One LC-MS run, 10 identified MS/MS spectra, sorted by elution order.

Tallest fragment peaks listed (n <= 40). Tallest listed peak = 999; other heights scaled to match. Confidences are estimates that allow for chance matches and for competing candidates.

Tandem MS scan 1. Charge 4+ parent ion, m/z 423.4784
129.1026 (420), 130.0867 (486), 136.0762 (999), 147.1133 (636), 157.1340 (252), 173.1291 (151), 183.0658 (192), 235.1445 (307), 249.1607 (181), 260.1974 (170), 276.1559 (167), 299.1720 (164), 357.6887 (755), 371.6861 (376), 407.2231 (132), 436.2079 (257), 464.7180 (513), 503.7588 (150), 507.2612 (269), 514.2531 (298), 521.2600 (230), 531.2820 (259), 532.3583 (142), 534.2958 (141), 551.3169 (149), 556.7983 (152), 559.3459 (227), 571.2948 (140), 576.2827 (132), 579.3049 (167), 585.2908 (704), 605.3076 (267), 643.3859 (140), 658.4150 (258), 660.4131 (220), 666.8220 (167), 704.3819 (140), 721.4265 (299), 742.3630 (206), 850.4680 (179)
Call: VYIRGDHEGIQYIK
Confidence in the match: 0.99
Elemental formula: C77H119N21O22
Share of listed intensity explained: 42%
Peak annotations:
mz,ion
129.1026,y1-H2O
130.0867,y1-NH3
136.0762,Y immonium
147.1133,y1
235.1445,a2
260.1974,y2
299.1720,internal GIQ
514.2531,b9++
531.2820,y13+++
534.2958,y4-NH3
551.3169,y4
704.3819,b6
721.4265,y6
850.4680,y7

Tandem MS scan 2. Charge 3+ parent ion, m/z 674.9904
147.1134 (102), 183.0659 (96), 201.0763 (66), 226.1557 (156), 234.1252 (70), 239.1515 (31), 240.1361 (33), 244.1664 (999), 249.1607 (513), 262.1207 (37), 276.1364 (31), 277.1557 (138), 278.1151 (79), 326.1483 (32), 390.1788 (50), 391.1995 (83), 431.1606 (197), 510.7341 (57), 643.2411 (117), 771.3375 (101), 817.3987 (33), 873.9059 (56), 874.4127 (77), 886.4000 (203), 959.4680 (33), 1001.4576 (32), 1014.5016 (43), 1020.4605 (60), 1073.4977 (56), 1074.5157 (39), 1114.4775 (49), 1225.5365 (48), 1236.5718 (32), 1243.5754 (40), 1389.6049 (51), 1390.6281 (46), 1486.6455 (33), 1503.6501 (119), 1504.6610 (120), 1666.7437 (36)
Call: LYNFQNTQKPDPSMDPK
Confidence in the match: 0.90
Elemental formula: C89H135N23O29S
Share of listed intensity explained: 73%
Peak annotations:
mz,ion
147.1134,y1
226.1557,y2-H2O
234.1252,internal NF-CO
244.1664,y2
249.1607,a2
262.1207,internal NF
276.1364,internal FQ
277.1557,b2
278.1151,internal YN
390.1788,internal NFQ
391.1995,b3
431.1606,internal DPSM
643.2411,internal PDPSMD
771.3375,y7-H2O
873.9059,y15++
874.4127,y15++ iso1
886.4000,y8
1014.5016,y9

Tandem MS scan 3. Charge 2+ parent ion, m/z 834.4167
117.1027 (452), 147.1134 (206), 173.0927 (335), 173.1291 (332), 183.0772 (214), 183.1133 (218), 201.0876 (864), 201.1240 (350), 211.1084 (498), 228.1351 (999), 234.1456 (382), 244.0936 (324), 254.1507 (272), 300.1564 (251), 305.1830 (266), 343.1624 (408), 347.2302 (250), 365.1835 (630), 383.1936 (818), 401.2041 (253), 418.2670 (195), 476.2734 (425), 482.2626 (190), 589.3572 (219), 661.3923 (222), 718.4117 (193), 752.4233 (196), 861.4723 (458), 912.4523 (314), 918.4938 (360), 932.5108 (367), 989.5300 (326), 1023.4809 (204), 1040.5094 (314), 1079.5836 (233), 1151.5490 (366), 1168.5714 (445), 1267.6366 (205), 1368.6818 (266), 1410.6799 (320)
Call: EAVTVQQC[+57.0215]YIELSK
Confidence in the match: 0.99
Elemental formula: C72H118N18O25S
Share of listed intensity explained: 61%
Peak annotations:
mz,ion
147.1134,y1
173.0927,a2
173.1291,internal VT-CO
183.0772,b2-H2O
183.1133,internal VT-H2O
201.0876,b2
201.1240,internal VT
228.1351,internal VQ
234.1456,y2
300.1564,b3
347.2302,y3
383.1936,b4-H2O
401.2041,b4
476.2734,y4
482.2626,b5-H2O
589.3572,y5
752.4233,y6
912.4523,y7
1023.4809,y8-NH3
1040.5094,y8
1151.5490,y9-NH3
1168.5714,y9
1267.6366,y10
1368.6818,y11

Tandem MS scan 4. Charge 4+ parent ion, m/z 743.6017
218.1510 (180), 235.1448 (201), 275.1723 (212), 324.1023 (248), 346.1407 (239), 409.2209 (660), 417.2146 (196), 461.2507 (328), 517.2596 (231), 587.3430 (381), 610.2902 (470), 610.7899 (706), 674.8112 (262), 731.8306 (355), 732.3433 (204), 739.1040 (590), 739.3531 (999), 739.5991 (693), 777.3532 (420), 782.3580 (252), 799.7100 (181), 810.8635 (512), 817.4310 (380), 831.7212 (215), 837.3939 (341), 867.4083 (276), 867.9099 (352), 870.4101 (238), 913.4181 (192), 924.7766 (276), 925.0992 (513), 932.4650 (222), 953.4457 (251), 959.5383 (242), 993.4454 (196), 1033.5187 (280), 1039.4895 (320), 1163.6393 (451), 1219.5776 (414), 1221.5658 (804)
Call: QAYVNYRDLDLGTNEGETDAREWGAK
Confidence in the match: 0.99
Elemental formula: C127H191N37O46
Share of listed intensity explained: 67%
Peak annotations:
mz,ion
218.1510,y2
275.1723,y3
346.1407,b3-NH3
409.2209,y7++
461.2507,y4
517.2596,y9++
610.2902,y11++
610.7899,b10-H2O++
674.8112,y12++
731.8306,y13++
739.1040,precursor-H2O++++
739.3531,b6
782.3580,y14++
810.8635,y15++
817.4310,y7
837.3939,y22+++
867.4083,y16++
867.9099,b15-H2O++
870.4101,y23+++
924.7766,y24+++
932.4650,y8
993.4454,b8-NH3
1033.5187,y9
1219.5776,y11
1221.5658,b10-NH3

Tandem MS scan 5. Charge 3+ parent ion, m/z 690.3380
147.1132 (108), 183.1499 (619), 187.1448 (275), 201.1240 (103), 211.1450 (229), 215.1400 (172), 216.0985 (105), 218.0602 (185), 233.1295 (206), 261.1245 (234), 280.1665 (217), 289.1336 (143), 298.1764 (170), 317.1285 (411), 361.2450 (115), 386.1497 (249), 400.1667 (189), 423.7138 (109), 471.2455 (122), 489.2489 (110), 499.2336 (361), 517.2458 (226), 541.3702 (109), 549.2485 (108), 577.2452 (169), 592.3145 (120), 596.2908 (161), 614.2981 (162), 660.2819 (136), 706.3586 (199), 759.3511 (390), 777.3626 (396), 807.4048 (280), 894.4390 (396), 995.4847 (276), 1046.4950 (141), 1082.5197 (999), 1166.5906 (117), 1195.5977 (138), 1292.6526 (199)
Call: C[+57.0215]GVSIPYPISTSTNC[+57.0215]ATIK
Confidence in the match: 0.99
Elemental formula: C88H145N23O30S2
Share of listed intensity explained: 87%
Peak annotations:
mz,ion
147.1132,y1
183.1499,internal IP-CO
187.1448,internal TI-CO
201.1240,internal SI
211.1450,internal IP
215.1400,internal TI
216.0985,internal TN
218.0602,b2
233.1295,internal PY-CO
261.1245,internal PY
280.1665,internal SIP-H2O
289.1336,a3
298.1764,internal SIP
317.1285,b3
361.2450,y3
386.1497,b4-H2O
489.2489,a5
499.2336,b5-H2O
517.2458,b5
592.3145,y5
596.2908,b6-H2O
614.2981,b6
706.3586,y6
759.3511,b7-H2O
777.3626,b7
807.4048,y7
894.4390,y8
995.4847,y9
1082.5197,y10
1195.5977,y11
1292.6526,y12

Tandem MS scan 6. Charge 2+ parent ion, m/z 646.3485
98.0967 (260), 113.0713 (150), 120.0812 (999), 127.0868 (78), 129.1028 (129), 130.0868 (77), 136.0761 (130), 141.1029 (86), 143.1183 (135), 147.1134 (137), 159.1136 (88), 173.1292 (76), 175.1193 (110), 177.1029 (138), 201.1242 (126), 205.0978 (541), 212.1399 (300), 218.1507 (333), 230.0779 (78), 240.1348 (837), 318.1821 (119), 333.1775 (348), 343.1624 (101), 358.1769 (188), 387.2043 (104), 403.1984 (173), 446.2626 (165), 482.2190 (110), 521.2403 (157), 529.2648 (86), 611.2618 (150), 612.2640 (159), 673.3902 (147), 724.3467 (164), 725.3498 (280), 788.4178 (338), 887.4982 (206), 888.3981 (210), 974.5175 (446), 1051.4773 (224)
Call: FGLSVDNLIDAK
Confidence in the match: 0.99
Elemental formula: C58H94N14O19
Share of listed intensity explained: 50%
Peak annotations:
mz,ion
120.0812,F immonium
129.1028,y1-H2O
130.0868,y1-NH3
147.1134,y1
177.1029,a2
201.1242,y2-NH3
205.0978,b2
218.1507,y2
230.0779,internal DN
318.1821,b3
333.1775,y3
343.1624,internal DNL
387.2043,b4-H2O
446.2626,y4
673.3902,y6
788.4178,y7
974.5175,y9

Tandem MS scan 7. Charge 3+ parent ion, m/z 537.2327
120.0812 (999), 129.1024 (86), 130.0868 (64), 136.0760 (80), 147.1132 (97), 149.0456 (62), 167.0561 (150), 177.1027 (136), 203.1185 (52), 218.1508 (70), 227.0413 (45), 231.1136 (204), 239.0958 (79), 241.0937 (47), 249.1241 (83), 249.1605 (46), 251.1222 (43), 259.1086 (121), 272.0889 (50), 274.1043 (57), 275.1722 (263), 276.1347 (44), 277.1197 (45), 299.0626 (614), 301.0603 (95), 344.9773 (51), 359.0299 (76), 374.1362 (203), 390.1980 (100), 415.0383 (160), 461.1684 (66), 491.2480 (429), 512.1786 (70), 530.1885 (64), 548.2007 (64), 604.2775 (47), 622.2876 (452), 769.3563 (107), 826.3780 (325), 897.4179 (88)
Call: EFDSSFAGFMTDGAK
Confidence in the match: 0.99
Elemental formula: C71H100N16O25S
Share of listed intensity explained: 64%
Peak annotations:
mz,ion
120.0812,F immonium
129.1024,y1-H2O
130.0868,y1-NH3
147.1132,y1
218.1508,y2
249.1241,a2
259.1086,b2-H2O
274.1043,internal TDG
275.1722,y3
276.1347,internal FAG
277.1197,b2
374.1362,b3-H2O
390.1980,y4
461.1684,b4-H2O
491.2480,y5
548.2007,b5-H2O
604.2775,y6-H2O
622.2876,y6
769.3563,y7
826.3780,y8
897.4179,y9

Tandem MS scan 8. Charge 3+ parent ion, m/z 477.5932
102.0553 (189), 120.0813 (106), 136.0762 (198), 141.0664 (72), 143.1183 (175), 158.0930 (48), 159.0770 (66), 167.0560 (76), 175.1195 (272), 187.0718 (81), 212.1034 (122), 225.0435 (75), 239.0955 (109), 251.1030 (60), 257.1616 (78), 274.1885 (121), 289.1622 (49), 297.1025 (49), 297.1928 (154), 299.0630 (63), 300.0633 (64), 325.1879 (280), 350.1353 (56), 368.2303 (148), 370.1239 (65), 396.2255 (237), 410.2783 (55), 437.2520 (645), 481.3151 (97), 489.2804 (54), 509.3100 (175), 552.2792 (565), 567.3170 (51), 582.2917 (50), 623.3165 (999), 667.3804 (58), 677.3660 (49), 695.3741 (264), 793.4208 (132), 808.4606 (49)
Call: APGGLIEGIADYVR
Confidence in the match: 0.99
Elemental formula: C64H103N17O20
Share of listed intensity explained: 80%
Peak annotations:
mz,ion
102.0553,E immonium
136.0762,Y immonium
158.0930,y1-NH3
159.0770,internal EG-CO
175.1195,y1
187.0718,internal EG
212.1034,internal PGG
257.1616,y2-NH3
274.1885,y2
325.1879,internal PGGL
350.1353,internal ADY
368.2303,a5
396.2255,b5
437.2520,y3
481.3151,a6
509.3100,b6
552.2792,y4
567.3170,internal PGGLIE
623.3165,y5
667.3804,a8
677.3660,b8-H2O
695.3741,b8
793.4208,y7
808.4606,b9

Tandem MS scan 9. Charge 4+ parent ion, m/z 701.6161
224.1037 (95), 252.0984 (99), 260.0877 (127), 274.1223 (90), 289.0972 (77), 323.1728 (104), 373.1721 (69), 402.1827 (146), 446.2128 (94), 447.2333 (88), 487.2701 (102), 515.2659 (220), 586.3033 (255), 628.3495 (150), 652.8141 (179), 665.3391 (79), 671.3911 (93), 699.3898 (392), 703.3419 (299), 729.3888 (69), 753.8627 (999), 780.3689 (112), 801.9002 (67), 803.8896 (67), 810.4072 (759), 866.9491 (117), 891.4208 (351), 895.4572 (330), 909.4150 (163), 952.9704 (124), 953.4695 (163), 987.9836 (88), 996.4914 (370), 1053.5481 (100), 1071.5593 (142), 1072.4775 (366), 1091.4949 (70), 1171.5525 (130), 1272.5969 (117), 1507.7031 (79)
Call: IC[+57.0215]AGILAISDGLLTTGRAEPC[+57.0215]C[+57.0215]SIVR
Confidence in the match: 0.90
Elemental formula: C117H203N35O38S3
Share of listed intensity explained: 76%
Peak annotations:
mz,ion
260.0877,internal SDG
274.1223,b2
289.0972,internal C[+57.0215]AG
373.1721,internal ISDG
402.1827,b4
446.2128,y7++
487.2701,a5
515.2659,b5
628.3495,b6
652.8141,y11++
671.3911,a7
699.3898,b7
703.3419,y12++
753.8627,y13++
801.9002,y14-NH3++
810.4072,y14++
866.9491,y15++
891.4208,y7
895.4572,y16++
952.9704,y17++
953.4695,y17++ iso1
987.9836,y18-NH3++
996.4914,y18++
1053.5481,b11-H2O
1071.5593,b11
1091.4949,y9
Further peaks fit a co-eluting peptide: NGPVEVSFTVYEDFAHYK, 3+, precursor 701.33. Ions: y3 447.2333, y5 665.3391, y6 780.3689, y7 909.4150, y8 1072.4775, y9 1171.5525, y10 1272.5969

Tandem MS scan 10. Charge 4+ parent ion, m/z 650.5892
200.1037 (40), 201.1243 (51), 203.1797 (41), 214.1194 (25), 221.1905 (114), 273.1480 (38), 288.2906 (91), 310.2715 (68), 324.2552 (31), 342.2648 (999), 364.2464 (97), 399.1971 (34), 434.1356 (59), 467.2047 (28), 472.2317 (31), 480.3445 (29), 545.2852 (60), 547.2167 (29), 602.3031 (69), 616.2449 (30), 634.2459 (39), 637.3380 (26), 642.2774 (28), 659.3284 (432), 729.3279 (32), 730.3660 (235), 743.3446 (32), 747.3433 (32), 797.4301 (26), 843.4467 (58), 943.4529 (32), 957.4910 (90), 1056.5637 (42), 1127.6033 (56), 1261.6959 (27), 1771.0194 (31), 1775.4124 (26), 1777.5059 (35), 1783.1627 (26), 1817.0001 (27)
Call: TVSC[+57.0215]ADILTIAAQQAVNLAGGPSWR
Confidence in the match: 0.90
Elemental formula: C112H183N33O36S
Share of listed intensity explained: 42%
Peak annotations:
mz,ion
201.1243,b2
273.1480,y4++
399.1971,internal AAQQ
434.1356,internal SC[+57.0215]AD
545.2852,y4
602.3031,y5
616.2449,b6-H2O
634.2459,b6
659.3284,y6
729.3279,b7-H2O
730.3660,y7
747.3433,b7
843.4467,y8
943.4529,b9-H2O
957.4910,y9
1056.5637,y10
1127.6033,y11

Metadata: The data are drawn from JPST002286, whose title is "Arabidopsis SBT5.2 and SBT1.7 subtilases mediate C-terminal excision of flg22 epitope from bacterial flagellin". The study sought Arabidopsis apoplastic proteases that cleave bacterial flagellin at the C-terminus of the flg22 epitope. Proteins secreted into submerged culture medium were separated by native two-dimensional electrophoresis, active gel pieces were found with a fluorescence-quenching substrate and identified by in-gel digestion proteomics. Flagellin digests made with medium from wild-type and subtilase mutant plants were compared, and the leaf apoplast proteome was compared with the submerged culture medium proteome. Recorded for this sample: organism: Arabidopsis thaliana; strain: Columbia; material: submerged culture medium; genotype: wild type; medium: B5 liquid medium with 1% sucrose; extract: Lys-C/trypsin digest. Digested with trypsin. Data were collected with HCD fragmentation on Q Exactive.